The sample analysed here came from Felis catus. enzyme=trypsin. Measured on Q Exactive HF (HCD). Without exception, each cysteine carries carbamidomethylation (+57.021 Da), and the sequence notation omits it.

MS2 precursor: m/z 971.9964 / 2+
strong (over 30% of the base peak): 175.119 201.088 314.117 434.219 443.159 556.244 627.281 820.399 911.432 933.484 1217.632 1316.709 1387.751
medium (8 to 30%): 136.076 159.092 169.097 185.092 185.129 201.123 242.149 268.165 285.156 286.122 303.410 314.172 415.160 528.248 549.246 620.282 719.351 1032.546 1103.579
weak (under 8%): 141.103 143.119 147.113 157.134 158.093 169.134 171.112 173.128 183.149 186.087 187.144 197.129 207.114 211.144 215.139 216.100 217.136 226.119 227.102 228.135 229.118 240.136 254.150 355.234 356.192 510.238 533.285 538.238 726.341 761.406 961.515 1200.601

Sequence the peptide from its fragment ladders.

Precursor (2+) at m/z 971.9964: neutral mass 1941.978 Da.

We read the y series from the C-terminus, starting from water plus a proton (19.018):
y1 175.119: +156.101 = R
y3 434.219: +259.100 = possibly C(+57.02) + V, or M + Q (order not shown)
y4 549.246: +115.027 = D
y5 620.282: +71.036 = A
y6 719.351: +99.069 = V
y7 820.399: +101.048 = T
y8 933.484: +113.085 = L/I
y9 1032.546: +99.062 = V
y10 1103.579: +71.033 = A
y11 1217.632: +114.053 = N
y12 1316.709: +99.077 = V
y13 1387.751: +71.042 = A
From the last y ion up to MH+: 555.23 = a gap, left open

b series read N-terminus first; origin at a proton (1.007):
b? 314.117: +313.110 = a gap, left open
b? 443.159: +129.042 = E
b? 556.244: +113.085 = L/I
b? 627.281: +71.037 = A
b? 911.432: +284.151 = possibly Q + R (order not shown)

That gives [313.110]ELAVNAVLTVAD[259.100]R; these steps do not settle the rest. L = Leu or Ile.

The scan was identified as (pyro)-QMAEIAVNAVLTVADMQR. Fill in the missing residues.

313.110: (pyro)-QMA, 313.110 by calculation
259.100: MQ, 259.099 by calculation
Total: 1941.965 Da calculated, 1941.978 Da from the precursor.

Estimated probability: 0.99
Annotation:
- 443.159: b4
- 201.088: internal-AE
- 556.244: b5
- 1217.632: y11
- 434.219: y3
- 627.281: b6
- 933.484: y8
- 1316.709: y12
- 314.117: b3
- 1387.751: y13
- 175.119: y1
- 911.432: b9
- 820.399: y7
- 1032.546: y9
- 528.248: a5
- 620.282: y5
- 1103.579: y10
- 549.246: y4
- 719.351: y6
- 285.156: internal-AVN
- 201.123: internal-TV
- 286.122: a3
- 314.172: internal-AEI
- 185.129: internal-IA
- 356.192: internal-AVNA
- 197.129: internal-LT-H2O
- 538.238: b5-H2O
- 143.119: internal-AV-CO
- 157.134: internal-IA-CO
- 215.139: internal-LT
- 158.093: y1-NH3
- 186.087: internal-NA
- 1200.601: y11-NH3
- 187.144: internal-LT-CO
- 171.112: internal-AV
- 173.128: internal-TV-CO